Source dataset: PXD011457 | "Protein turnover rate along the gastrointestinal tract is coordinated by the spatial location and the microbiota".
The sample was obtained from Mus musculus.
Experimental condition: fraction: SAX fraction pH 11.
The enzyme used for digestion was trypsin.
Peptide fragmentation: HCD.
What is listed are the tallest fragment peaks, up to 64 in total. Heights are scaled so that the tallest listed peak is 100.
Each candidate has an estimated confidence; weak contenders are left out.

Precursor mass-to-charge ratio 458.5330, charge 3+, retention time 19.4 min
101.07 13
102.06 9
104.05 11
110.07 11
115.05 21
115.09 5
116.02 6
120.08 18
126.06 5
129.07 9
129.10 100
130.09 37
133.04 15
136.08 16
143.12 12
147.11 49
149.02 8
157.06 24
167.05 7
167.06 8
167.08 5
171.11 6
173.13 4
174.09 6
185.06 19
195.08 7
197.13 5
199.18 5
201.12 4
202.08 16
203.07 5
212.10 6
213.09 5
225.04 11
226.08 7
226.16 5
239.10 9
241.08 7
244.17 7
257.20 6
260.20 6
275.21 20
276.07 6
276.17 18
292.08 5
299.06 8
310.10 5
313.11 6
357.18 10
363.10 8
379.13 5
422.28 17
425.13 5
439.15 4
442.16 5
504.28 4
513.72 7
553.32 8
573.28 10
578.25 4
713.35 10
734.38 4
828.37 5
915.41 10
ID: SNQESDC[+57.0215]MFKK
How sure: 0.99
Modified residues: carbamidomethylation on C7 | Elemental formula: C55H88N16O21S2 | Calculated monoisotopic mass: 1372.5751 Da | Bond coverage: 8 of 10 | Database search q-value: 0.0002 | From protein: Glycerol-3-phosphate phosphatase (Pgp, Q8CHP8) | Residues: 291-301 | Measured neutral mass: 1372.577 Da | Residues whose order the peaks leave open: S1-N2, Q3-E4
Matched peaks:
101.07 13 Q immonium
102.06 9 E immonium
104.05 11 M immonium
110.07 11 none
115.05 21 none
115.09 5 none
116.02 6 none
120.08 18 F immonium
126.06 5 none
129.07 9 none
129.10 100 y1-H2O
130.09 37 y1-NH3
133.04 15 C(cam) immonium
136.08 16 none
143.12 12 none
147.11 49 y1
149.02 8 none
157.06 24 none
167.05 7 none
167.06 8 none
167.08 5 none
171.11 6 none
173.13 4 none
174.09 6 a2
185.06 19 b2-NH3
195.08 7 none
197.13 5 none
199.18 5 none
201.12 4 none
202.08 16 b2
203.07 5 none
212.10 6 none
213.09 5 none
225.04 11 none
226.08 7 none
226.16 5 none
239.10 9 none
241.08 7 none
244.17 7 none
257.20 6 y2-H2O
260.20 6 none
275.21 20 y2
276.07 6 none
276.17 18 none
292.08 5 none
299.06 8 none
310.10 5 none
313.11 6 b3-NH3
357.18 10 y5++
363.10 8 internal SDC[+57.0215]
379.13 5 none
422.28 17 y3
425.13 5 none
439.15 4 internal C[+57.0215]MF
442.16 5 b4-NH3
504.28 4 none
513.72 7 y8-H2O++
553.32 8 y4
573.28 10 none
578.25 4 y9-NH3++
713.35 10 y5
734.38 4 none
828.37 5 y6
915.41 10 y7